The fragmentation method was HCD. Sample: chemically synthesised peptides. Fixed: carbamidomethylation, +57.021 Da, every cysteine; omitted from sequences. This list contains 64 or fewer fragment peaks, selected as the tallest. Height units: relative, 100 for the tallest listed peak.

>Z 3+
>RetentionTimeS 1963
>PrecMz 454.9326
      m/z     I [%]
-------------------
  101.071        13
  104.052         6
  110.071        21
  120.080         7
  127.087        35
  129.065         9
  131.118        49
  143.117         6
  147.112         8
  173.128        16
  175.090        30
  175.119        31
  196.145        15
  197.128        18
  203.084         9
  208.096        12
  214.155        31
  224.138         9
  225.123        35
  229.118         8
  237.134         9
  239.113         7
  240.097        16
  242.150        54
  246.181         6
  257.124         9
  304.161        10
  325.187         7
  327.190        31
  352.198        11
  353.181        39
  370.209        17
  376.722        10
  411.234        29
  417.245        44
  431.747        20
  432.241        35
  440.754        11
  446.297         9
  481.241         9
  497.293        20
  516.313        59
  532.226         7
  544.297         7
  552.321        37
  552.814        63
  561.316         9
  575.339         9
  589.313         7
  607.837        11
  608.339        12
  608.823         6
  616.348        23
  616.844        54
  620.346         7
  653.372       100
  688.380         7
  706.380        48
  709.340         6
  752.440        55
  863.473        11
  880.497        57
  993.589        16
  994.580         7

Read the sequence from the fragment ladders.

The 3+ precursor at m/z 454.9326 corresponds to a neutral mass of 1361.776 Da.

y ladder, read from the C-terminal end, beginning with water plus a proton (19.018):
y1 175.119: +156.101 = R
y2 304.161: +129.042 = E
y3 417.245: +113.084 = L/I
y4 516.313: +99.068 = V
y5 653.372: +137.059 = H
y6 752.440: +99.068 = V
y7 880.497: +128.057 = Q
y8 993.589: +113.092 = L/I
Gap between the last y ion and the whole peptide (MH+): 369.19 = unidentified residues

b fragments, read from the N-terminus, starting with one proton (1.007):
b2 242.150: +241.143 = a gap that could be L/I + Q
b3 370.209: +128.059 = Q

From these steps alone: {241.143}QLQVHVLER. L stands for leucine or isoleucine, which have the same mass.

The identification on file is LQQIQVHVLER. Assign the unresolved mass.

The gap of 241.143 is LQ, calculated 241.143.
The whole peptide comes to 1361.778 Da, against 1361.776 measured.

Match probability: 0.99
Peak assignments:
  101.071 Imm-Q
  110.071 Imm-H
  175.119 y1
  214.155 a2
  224.138 b2-H2O
  225.123 b2-NH3
  237.134 int(VH)
  242.150 b2
  257.124 int(QQ)
  304.161 y2
  327.190 y5++
  352.198 b3-H2O
  353.181 b3-NH3
  370.209 b3
  376.722 y6++
  417.245 y3
  431.747 y7-H2O++
  432.241 y7-NH3++
  440.754 y7++
  497.293 y8++
  516.313 y4
  552.321 y9-H2O++
  552.814 y9-NH3++
  616.348 y10-H2O++
  616.844 y10-NH3++
  653.372 y5
  752.440 y6
  863.473 y7-NH3
  880.497 y7
  993.589 y8